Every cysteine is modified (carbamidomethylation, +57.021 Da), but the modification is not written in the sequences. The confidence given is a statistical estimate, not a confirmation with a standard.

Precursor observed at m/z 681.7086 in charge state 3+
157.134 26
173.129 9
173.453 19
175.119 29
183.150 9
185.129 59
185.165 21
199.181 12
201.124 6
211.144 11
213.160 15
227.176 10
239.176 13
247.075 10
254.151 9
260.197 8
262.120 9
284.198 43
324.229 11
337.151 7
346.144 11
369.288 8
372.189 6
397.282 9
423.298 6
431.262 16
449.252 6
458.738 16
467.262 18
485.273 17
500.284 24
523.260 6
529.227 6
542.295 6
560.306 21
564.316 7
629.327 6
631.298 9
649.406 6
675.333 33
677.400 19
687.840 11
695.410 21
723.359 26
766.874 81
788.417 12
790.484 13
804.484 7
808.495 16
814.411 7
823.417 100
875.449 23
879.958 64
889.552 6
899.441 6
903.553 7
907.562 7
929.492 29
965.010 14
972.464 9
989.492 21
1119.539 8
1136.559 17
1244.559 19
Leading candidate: ENKLPIIVFNSLDEGNLK
Certainty: high
Other possibilities: none
Molecular formula: C92H151N23O29; Theoretical neutral mass: 2042.1048 Da; Precursor error: -0.4 ppm; Taxon: Fusobacterium nucleatum; Neutral mass: 2042.104 Da
Fragment ions: y2 260.20 | int(LPI) 324.23 | b3 372.19 | int(PIIV) 423.30 | y4 431.26 | b4-H2O 467.26 | b4 485.27 | y5-H2O 542.30 | y5 560.31 | b5-H2O 564.32 | y6 675.33 | b6-H2O 677.40 | b6 695.41 | y7 788.42 | b7-H2O 790.48 | b7 808.50 | y8 875.45 | b8-H2O 889.55 | b8 907.56 | y9-NH3 972.46 | y9 989.49 | y10-NH3 1119.54 | y10 1136.56
Probably mixed in: LAVIISAISEEMREPVER, 3+, precursor 681.37. Ions: y1 175.12 | b2 185.13 | b3 284.20 | b4 397.28 | y4 500.28 | y5 629.33

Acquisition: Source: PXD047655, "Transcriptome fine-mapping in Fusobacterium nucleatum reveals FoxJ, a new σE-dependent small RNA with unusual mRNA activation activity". The biological source of the sample is Fusobacterium nucleatum subsp. nucleatum ATCC 23726. Sample conditions: strain: ATCC 23726; material: cells; genome: NZ_CP028109.1. Cleavage enzyme: trypsin. The peptide ions were fragmented by HCD; the mass spectrometer was Orbitrap Fusion.